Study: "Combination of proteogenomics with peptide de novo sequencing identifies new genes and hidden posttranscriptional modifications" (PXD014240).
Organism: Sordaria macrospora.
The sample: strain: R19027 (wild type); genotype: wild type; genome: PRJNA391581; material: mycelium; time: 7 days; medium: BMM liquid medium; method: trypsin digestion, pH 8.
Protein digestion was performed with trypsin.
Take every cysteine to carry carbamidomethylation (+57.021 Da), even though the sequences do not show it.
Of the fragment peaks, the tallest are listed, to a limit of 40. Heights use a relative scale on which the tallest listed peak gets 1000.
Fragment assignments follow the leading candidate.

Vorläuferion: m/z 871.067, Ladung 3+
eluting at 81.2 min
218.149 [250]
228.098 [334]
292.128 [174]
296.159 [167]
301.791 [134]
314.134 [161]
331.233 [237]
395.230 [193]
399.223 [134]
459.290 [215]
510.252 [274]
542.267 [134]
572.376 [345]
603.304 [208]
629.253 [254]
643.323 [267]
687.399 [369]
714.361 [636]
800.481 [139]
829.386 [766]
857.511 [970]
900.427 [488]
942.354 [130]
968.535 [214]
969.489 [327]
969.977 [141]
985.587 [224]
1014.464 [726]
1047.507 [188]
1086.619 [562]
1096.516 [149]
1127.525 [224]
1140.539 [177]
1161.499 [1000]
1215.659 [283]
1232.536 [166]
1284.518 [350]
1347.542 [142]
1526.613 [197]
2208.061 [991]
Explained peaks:
  314.134 b3-H2O
  542.267 y4
  643.323 y5
  714.361 y6
  829.386 y7
  900.427 y8
  1014.464 y9
  1140.539 y20²⁺
Call: ETTIDGVSQDFYQLNAN[Deamidated]ATGFYR
Probability: 90%
Modified residues: deamidation on N17
Share of listed intensity explained: 26%
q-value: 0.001
Source protein: Leukotriene A-4 hydrolase homolog (SMACR_09169, A0A8S9A0X3)
Protein positions: 666-688
Protein's organism: Sordaria macrospora
Observed mass: 2610.179 Da
Residues whose order the peaks leave open: E1-T3, I4-L14, G20-R23